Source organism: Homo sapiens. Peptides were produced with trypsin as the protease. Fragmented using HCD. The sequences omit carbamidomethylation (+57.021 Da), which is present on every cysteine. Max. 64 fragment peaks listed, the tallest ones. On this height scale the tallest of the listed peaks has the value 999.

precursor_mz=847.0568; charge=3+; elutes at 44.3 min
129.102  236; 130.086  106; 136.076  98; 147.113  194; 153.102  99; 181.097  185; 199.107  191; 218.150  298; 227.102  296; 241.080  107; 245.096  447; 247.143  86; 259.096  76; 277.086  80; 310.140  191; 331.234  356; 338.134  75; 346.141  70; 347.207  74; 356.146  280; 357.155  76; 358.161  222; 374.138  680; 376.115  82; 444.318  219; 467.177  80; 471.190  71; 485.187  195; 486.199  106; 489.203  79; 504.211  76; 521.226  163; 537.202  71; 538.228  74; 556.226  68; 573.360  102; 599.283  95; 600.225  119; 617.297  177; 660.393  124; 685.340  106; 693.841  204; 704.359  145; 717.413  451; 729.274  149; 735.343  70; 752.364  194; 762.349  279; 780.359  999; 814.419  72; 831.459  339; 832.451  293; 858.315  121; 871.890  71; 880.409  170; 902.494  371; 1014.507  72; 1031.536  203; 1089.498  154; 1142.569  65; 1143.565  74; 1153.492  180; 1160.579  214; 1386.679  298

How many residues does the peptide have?
Peptide length = 22 residues.

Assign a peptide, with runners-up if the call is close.
KMDELYPM[Oxidation]EPEEEANGSEILAK
P(correct): 99%

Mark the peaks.
- 129.102: y1-H2O
- 130.086: y1-NH3
- 136.076: Y immonium
- 147.113: y1
- 199.107: internal-EP-CO
- 218.150: y2
- 227.102: internal-EP
- 245.096: internal-PM[Oxidation]
- 277.086: internal-M[Oxidation]E
- 331.234: y3
- 338.134: internal-EPE-H2O
- 356.146: internal-EPE
- 357.155: b3-H2O
- 358.161: internal-DEL
- 374.138: internal-PM[Oxidation]E
- 376.115: internal-MDE
- 444.318: y4
- 471.190: internal-PM[Oxidation]EP
- 485.187: internal-EPEE
- 486.199: b4-H2O
- 489.203: internal-MDEL
- 504.211: b4
- 521.226: internal-DELY
- 537.202: internal-YPM[Oxidation]E
- 556.226: internal-PEEEA
- 573.360: y5
- 599.283: b5-H2O
- 617.297: b5
- 660.393: y6
- 693.841: y13²⁺
- 717.413: y7
- 729.274: internal-PM[Oxidation]EPEE
- 752.364: a6
- 762.349: b6-H2O
- 780.359: b6
- 831.459: y8
- 871.890: y16-NH3²⁺
- 880.409: y16²⁺
- 902.494: y9
- 1014.507: y10-NH3
- 1031.536: y10
- 1089.498: b9-CH4SO
- 1142.569: y11-H2O
- 1143.565: y11-H2O iso1
- 1153.492: b9
- 1160.579: y11
- 1386.679: y13

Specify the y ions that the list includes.
y1, y2, y3, y4, y5, y6, y7, y8, y9, y10, y11, y13 and y16.

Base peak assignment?
m/z 780.359: b6, the first 6 residues (KMDELY), charge 1+.

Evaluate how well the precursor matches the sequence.
Calc. m/z 847.0575, error -0.8 ppm.

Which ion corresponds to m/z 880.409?
The peak at m/z 880.409 is assigned to y16²⁺, which represents the last 16 residues (PMEPEEEANGSEILAK), charge 2+.